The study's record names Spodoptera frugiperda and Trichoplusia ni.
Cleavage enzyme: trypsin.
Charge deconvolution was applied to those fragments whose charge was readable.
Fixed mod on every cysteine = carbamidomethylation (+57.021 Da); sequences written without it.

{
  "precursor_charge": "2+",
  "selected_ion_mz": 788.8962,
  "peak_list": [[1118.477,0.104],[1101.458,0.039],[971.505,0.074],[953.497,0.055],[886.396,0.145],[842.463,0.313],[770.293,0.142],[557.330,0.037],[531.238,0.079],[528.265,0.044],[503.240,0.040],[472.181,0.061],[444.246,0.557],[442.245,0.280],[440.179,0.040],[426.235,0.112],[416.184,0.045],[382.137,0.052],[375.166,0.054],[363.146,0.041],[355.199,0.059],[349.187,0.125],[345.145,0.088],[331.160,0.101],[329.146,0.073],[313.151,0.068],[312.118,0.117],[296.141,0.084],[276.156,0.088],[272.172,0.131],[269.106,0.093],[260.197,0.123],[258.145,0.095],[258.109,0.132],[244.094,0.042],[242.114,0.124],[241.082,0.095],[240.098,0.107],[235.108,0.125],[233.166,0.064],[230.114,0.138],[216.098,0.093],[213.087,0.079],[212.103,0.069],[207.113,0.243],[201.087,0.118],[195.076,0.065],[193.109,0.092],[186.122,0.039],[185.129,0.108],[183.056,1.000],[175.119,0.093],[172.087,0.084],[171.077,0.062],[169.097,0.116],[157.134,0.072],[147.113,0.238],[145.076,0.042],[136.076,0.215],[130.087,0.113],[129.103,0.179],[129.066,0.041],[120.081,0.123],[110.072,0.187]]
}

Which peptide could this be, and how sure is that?
- SFGTNVEPSTLPAEK (confidence 0.99)

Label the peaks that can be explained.
147.113 -> y1, 276.156 -> y2, 444.246 -> y4, 557.330 -> y5, 842.463 -> y8, 971.505 -> y9, 235.108 -> b2, 129.103 -> y1-H2O, 130.087 -> y1-NH3, 258.145 -> y2-H2O, 426.235 -> y4-H2O, 953.497 -> y9-H2O, 375.166 -> b4-H2O, 207.113 -> a2, 120.081 -> immonium F